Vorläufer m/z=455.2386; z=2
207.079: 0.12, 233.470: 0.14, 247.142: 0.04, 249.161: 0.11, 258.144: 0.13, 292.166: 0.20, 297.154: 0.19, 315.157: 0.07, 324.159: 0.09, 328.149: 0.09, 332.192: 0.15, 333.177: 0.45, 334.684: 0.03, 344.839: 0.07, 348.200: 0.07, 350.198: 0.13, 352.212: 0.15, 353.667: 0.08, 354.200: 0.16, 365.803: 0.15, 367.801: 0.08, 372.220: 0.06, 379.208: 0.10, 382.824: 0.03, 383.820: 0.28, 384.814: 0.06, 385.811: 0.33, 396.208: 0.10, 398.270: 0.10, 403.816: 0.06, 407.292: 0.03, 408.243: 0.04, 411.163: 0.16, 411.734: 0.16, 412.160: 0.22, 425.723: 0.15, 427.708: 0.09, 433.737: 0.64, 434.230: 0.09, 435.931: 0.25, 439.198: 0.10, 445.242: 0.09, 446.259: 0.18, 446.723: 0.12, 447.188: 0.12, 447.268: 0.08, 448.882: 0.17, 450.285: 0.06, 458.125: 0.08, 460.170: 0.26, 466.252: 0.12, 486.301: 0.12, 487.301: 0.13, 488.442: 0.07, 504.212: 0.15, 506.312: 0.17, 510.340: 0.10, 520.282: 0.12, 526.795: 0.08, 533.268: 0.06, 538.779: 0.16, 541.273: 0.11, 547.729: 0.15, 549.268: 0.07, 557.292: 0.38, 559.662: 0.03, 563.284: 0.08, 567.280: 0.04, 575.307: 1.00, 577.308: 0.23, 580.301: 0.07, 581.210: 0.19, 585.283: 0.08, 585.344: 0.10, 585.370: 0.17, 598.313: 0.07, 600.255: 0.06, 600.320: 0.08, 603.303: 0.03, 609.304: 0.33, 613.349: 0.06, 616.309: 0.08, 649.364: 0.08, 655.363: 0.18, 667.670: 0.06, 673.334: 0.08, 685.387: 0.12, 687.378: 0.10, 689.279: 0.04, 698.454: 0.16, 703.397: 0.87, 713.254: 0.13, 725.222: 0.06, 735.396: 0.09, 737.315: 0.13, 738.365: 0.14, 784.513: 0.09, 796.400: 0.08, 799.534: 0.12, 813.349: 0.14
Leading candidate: (carb)-YKELGEK 0.90
Modifications: carbamylation on the N-terminus
Formula: C40H64N10O14
Precursor error: +2.5 ppm
Bonds covered: 4 of 6
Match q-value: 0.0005
Precursor neutral mass: 908.463 Da
Order not fixed by the main ion series: G5-K7
Interpreted peaks: 575.307: y5, 703.397: y6, 333.177: y3, 557.292: y5-H2O, 577.308: b4, 446.259: y4, 258.144: y2-H2O, 207.079: b1, 447.188: b3-NH3, 446.723: p-NH3++, 685.387: y6-H2O, 616.309: b5-H2O

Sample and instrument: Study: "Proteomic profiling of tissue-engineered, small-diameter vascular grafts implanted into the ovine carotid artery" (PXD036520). Organism(s): Ovis aries. The digesting enzyme was trypsin. What were the spectra measured on? timsTOF Pro.